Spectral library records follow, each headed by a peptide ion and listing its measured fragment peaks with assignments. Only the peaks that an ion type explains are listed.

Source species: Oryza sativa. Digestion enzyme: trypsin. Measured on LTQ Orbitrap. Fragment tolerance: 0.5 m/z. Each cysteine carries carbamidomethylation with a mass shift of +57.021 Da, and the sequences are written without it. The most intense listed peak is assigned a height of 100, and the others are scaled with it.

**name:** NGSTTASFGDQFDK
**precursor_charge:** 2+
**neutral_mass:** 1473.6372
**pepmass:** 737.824
mass/charge  rel_int  assignment
342.17  9  b4-18
409.27  10  y3
461.37  10  b5
514.37  10  b6-18
515.13  16  b6-17
532.11  8  b6
537.31  13  y4
601.25  9  b7-18
634.28  11  y5-18
652.25  19  y5
709.37  74  y6
710.48  21  y6 isotope
728.79  25  p-18^2+
856.32  51  y7
857.46  13  y7 isotope
938.32  9  b10
943.46  100  y8
944.41  35  y8 isotope
1014.38  49  y9
1015.32  22  y9 isotope
1115.29  35  y10
1116.39  20  y10 isotope
1216.41  35  y11
1217.46  23  y11 isotope
Probability correct: 99%

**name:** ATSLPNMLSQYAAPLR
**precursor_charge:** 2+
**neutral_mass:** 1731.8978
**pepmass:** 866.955
mass/charge  rel_int  assignment
368.28  17  y3-17
385.37  62  y3
456.45  35  y4
527.43  22  y5
680.86  58  y12^2+
690.37  14  y6
697.28  16  b7-18
831.62  16  y15^2+
905.56  40  y8
1018.53  30  y9
1348.60  100  b13
1360.96  70  y12
Probability correct: 99%

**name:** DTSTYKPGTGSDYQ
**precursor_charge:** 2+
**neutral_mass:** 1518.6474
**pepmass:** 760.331
mass/charge  rel_int  assignment
310.11  6  y2
387.11  4  b4-18
568.05  34  b5
569.17  3  y5
608.66  7  y11^2+
643.20  6  y12-18^2+
652.28  20  y12^2+ or y6-18
696.15  17  b6
710.30  13  y7-17
806.26  9  y8-18
824.27  100  y8
951.43  8  b9
952.40  49  y9
1115.44  20  y10
1210.46  11  b12
1355.40  7  b13-18
Probability correct: 99%